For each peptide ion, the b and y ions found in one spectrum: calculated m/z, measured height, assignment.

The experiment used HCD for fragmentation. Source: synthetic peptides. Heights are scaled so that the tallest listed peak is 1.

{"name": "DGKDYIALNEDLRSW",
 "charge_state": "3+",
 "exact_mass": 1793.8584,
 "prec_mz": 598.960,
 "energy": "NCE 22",
 "Mz": [205.097, 292.129, 301.151, 338.674, 346.666, 382.185, 403.196, 416.178, 438.727, 448.230, 460.217, 495.748, 516.759, 552.278, 560.269, 561.314, 579.241, 608.820, 617.783, 674.325, 676.341, 692.325, 752.376, 763.362, 795.892, 805.384, 876.446, 919.427, 990.489, 1032.511, 1103.548, 1234.559],
 "i": [0.148, 0.150, 0.012, 0.007, 0.064, 0.220, 0.031, 0.028, 0.153, 0.224, 0.264, 0.117, 0.236, 0.076, 0.158, 0.266, 0.145, 0.018, 0.047, 0.041, 0.513, 0.383, 0.151, 1.000, 0.117, 0.355, 0.283, 0.557, 0.050, 0.067, 0.032, 0.017],
 "ann": ["y1", "y2", "b3", "y5²⁺", "b6²⁺", "b7²⁺", "y6²⁺", "b4", "b8²⁺", "y3", "y7²⁺", "b9²⁺", "y8²⁺", "y9²⁺", "b10²⁺", "y4", "b5", "y10²⁺", "b11²⁺", "b12²⁺", "y5", "b6", "b13²⁺", "b7", "b14²⁺", "y6", "b8", "y7", "b9", "y8", "y9", "b11"]}

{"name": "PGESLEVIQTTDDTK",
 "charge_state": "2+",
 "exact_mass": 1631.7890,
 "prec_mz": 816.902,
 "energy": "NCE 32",
 "Mz": [147.113, 155.081, 248.160, 284.124, 363.187, 371.156, 478.214, 484.240, 579.262, 613.283, 631.827, 680.310, 712.351, 808.368, 825.435, 921.452, 953.494, 1020.521, 1149.563, 1262.647, 1349.679, 1385.643, 1478.722, 1535.744],
 "i": [0.206, 0.534, 0.647, 1.000, 0.246, 0.593, 0.208, 0.258, 0.337, 0.723, 0.030, 0.603, 0.547, 0.618, 0.175, 0.904, 0.083, 0.664, 0.760, 0.262, 0.227, 0.057, 0.070, 0.206],
 "ann": ["y1", "b2", "y2", "b3", "y3", "b4", "y4", "b5", "y5", "b6", "y11²⁺", "y6", "b7", "y7", "b8", "y8", "b9", "y9", "y10", "y11", "y12", "b13", "y13", "y14"]}

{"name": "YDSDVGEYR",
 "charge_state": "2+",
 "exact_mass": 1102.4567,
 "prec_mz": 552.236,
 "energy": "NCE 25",
 "Mz": [175.119, 279.098, 312.161, 338.182, 366.130, 369.674, 413.190, 467.225, 470.704, 481.157, 524.246, 580.225, 623.315, 637.246, 738.342, 766.289, 825.374, 929.352, 940.401],
 "i": [0.039, 0.824, 0.013, 0.194, 0.100, 0.001, 0.021, 0.057, 0.004, 0.198, 0.941, 0.089, 0.382, 0.007, 0.201, 0.013, 1.000, 0.003, 0.350],
 "ann": ["y1", "b2", "y5²⁺", "y2", "b3", "y6²⁺", "y7²⁺", "y3", "y8²⁺", "b4", "y4", "b5", "y5", "b6", "y6", "b7", "y7", "b8", "y8"]}

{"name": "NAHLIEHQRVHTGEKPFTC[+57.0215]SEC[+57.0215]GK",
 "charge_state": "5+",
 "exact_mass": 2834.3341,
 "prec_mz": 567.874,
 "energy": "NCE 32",
 "Mz": [147.113, 186.087, 204.134, 323.146, 364.165, 370.639, 421.163, 436.230, 445.906, 493.208, 543.223, 549.314, 550.291, 580.240, 607.271, 674.316, 678.357, 700.303, 720.002, 740.270, 750.827, 763.016, 800.711, 811.911, 838.406, 841.318, 988.386, 1085.439],
 "i": [0.316, 0.294, 0.341, 0.484, 0.725, 0.127, 0.157, 0.210, 0.078, 0.234, 0.364, 0.118, 0.189, 1.000, 0.132, 0.461, 0.158, 0.258, 0.167, 0.828, 0.321, 0.254, 0.262, 0.149, 0.229, 0.647, 0.208, 0.581],
 "ann": ["y1", "b2", "y2", "b3", "y3", "y6²⁺", "y7²⁺", "b4", "b11³⁺", "y4", "y9²⁺", "b5", "b9²⁺", "y5", "y10²⁺", "y17³⁺", "b6", "y12²⁺", "y18³⁺", "y6", "y13²⁺", "y19³⁺", "y20³⁺", "b14²⁺", "y21³⁺", "y7", "y8", "y9"]}

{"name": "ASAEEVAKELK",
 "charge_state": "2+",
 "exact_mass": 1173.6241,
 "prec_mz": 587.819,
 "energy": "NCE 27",
 "Mz": [147.113, 159.076, 230.114, 260.197, 359.156, 389.239, 408.745, 458.225, 473.266, 488.199, 508.785, 517.334, 552.301, 588.372, 658.304, 687.440, 786.399, 816.483, 915.442, 945.525, 1016.562, 1028.526, 1103.594],
 "i": [0.333, 0.155, 0.048, 0.454, 0.135, 0.136, 0.046, 0.047, 0.228, 0.146, 1.000, 0.161, 0.830, 0.459, 0.089, 0.452, 0.049, 0.611, 0.536, 0.478, 0.385, 0.294, 0.043],
 "ann": ["y1", "b2", "b3", "y2", "b4", "y3", "y7²⁺", "b9²⁺", "y8²⁺", "b5", "y9²⁺", "y4", "y10²⁺", "y5", "b7", "y6", "b8", "y7", "b9", "y8", "y9", "b10", "y10"]}

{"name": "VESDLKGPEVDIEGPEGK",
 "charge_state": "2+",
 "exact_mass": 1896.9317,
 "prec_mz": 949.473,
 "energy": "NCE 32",
 "Mz": [147.113, 204.134, 229.118, 316.150, 333.177, 430.230, 431.177, 487.251, 544.261, 616.294, 672.356, 677.846, 729.378, 734.388, 791.902, 826.430, 835.418, 844.405, 899.939, 943.473, 955.473, 1054.542, 1072.516, 1169.568, 1226.590, 1282.652, 1354.685, 1411.695, 1467.769],
 "i": [0.034, 0.261, 0.350, 0.142, 0.018, 0.230, 0.403, 0.743, 0.275, 0.270, 0.130, 0.260, 0.489, 0.207, 0.017, 0.050, 0.181, 0.203, 0.051, 0.103, 0.052, 0.073, 0.014, 0.461, 1.000, 0.034, 0.190, 0.105, 0.016],
 "ann": ["y1", "y2", "b2", "b3", "y3", "y4", "b4", "y5", "b5", "y6", "b6", "y13²⁺", "y7", "y14²⁺", "y15²⁺", "b8", "y16²⁺", "y8", "y17²⁺", "y9", "b9", "b10", "y10", "y11", "y12", "b12", "y13", "b13", "y14"]}

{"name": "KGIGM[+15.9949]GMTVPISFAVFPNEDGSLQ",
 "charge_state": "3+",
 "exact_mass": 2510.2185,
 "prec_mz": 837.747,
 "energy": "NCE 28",
 "Mz": [147.076, 260.160, 404.214, 494.751, 519.241, 551.293, 594.809, 668.344, 691.327, 703.862, 753.396, 792.374, 859.379, 891.443, 1006.448, 1101.579, 1183.082, 1188.612, 1406.717],
 "i": [1.000, 0.192, 0.043, 0.106, 0.042, 0.052, 0.141, 0.105, 0.047, 0.361, 0.101, 0.050, 0.474, 0.597, 0.210, 0.137, 0.077, 0.087, 0.047],
 "ann": ["y1", "y2", "y4", "b10²⁺", "y5", "b11²⁺", "b12²⁺", "b13²⁺", "b7", "b14²⁺", "b15²⁺", "b8", "y8", "b9", "y9", "b11", "b23²⁺", "b12", "b14"]}

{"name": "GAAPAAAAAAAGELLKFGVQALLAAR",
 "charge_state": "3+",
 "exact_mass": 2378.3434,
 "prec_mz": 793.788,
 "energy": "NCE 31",
 "Mz": [129.066, 175.119, 200.103, 246.156, 297.156, 317.193, 368.193, 430.277, 439.230, 510.267, 543.361, 581.304, 587.359, 614.398, 643.901, 652.341, 700.443, 723.378, 742.457, 764.964, 793.475, 828.993, 841.525, 864.512, 898.547, 900.031, 935.549, 971.068, 1006.586, 1042.105, 1045.615, 1090.631, 1126.150, 1173.710, 1286.794, 1399.878, 1585.942, 1656.979, 1799.054],
 "i": [0.290, 0.156, 0.300, 0.062, 0.215, 0.175, 0.295, 0.122, 0.280, 0.189, 0.142, 0.148, 0.220, 0.212, 0.065, 0.163, 0.111, 0.107, 0.333, 0.061, 0.676, 0.428, 0.141, 0.601, 0.787, 0.783, 1.000, 0.888, 0.937, 0.554, 0.948, 0.663, 0.043, 0.495, 0.250, 0.138, 0.064, 0.068, 0.046],
 "ann": ["b2", "y1", "b3", "y2", "b4", "y3", "b5", "y4", "b6", "b7", "y5", "b8", "y11²⁺", "y6", "y12²⁺", "b9", "y13²⁺", "b10", "y7", "y14²⁺", "y15²⁺", "y16²⁺", "y8", "y17²⁺", "y9", "y18²⁺", "y19²⁺", "y20²⁺", "y21²⁺", "y22²⁺", "y10", "y23²⁺", "y24²⁺", "y11", "y12", "y13", "y15", "y16", "y18"]}

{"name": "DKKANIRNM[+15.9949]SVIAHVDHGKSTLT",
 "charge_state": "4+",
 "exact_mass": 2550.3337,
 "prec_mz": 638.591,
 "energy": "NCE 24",
 "Mz": [120.066, 233.150, 244.129, 372.224, 479.254, 532.288, 565.310, 603.653, 606.346, 649.339, 703.701, 727.380, 729.398, 743.405, 770.078, 773.738, 797.928, 806.412, 811.432, 858.432],
 "i": [0.236, 0.068, 0.161, 0.104, 0.161, 0.301, 0.199, 0.407, 0.099, 0.105, 0.098, 0.592, 0.096, 0.162, 1.000, 0.085, 0.123, 0.080, 0.307, 0.103],
 "ann": ["y1", "y2", "b2", "b3", "y9²⁺", "b14³⁺", "b15³⁺", "b16³⁺", "y6", "b17³⁺", "y19³⁺", "y20³⁺", "b13²⁺", "y7", "y21³⁺", "b21³⁺", "b14²⁺", "y15²⁺", "b22³⁺", "y8"]}

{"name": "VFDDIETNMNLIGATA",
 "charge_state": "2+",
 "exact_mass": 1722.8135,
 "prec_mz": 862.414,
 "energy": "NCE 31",
 "Mz": [191.103, 247.144, 319.161, 362.171, 477.198, 590.282, 719.325, 820.372, 934.415, 1065.456, 1179.499, 1292.583],
 "i": [1.000, 0.392, 0.092, 0.168, 0.403, 0.162, 0.135, 0.125, 0.174, 0.253, 0.334, 0.408],
 "ann": ["y2", "b2", "y4", "b3", "b4", "b5", "b6", "b7", "b8", "b9", "b10", "b11"]}

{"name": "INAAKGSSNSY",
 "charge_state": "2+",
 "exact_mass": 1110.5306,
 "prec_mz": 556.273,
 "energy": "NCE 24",
 "Mz": [182.081, 228.134, 269.113, 299.171, 370.208, 383.156, 422.220, 465.736, 470.188, 498.303, 499.731, 614.242, 642.357, 742.337, 813.374, 843.432, 884.411, 930.464, 998.454],
 "i": [0.721, 0.907, 0.610, 0.331, 0.133, 0.058, 0.104, 0.465, 0.048, 0.063, 0.078, 0.142, 0.059, 0.225, 0.443, 0.352, 1.000, 0.279, 0.366],
 "ann": ["y1", "b2", "y2", "b3", "b4", "y3", "b9²⁺", "b10²⁺", "y4", "b5", "y10²⁺", "y6", "b7", "y7", "y8", "b9", "y9", "b10", "y10"]}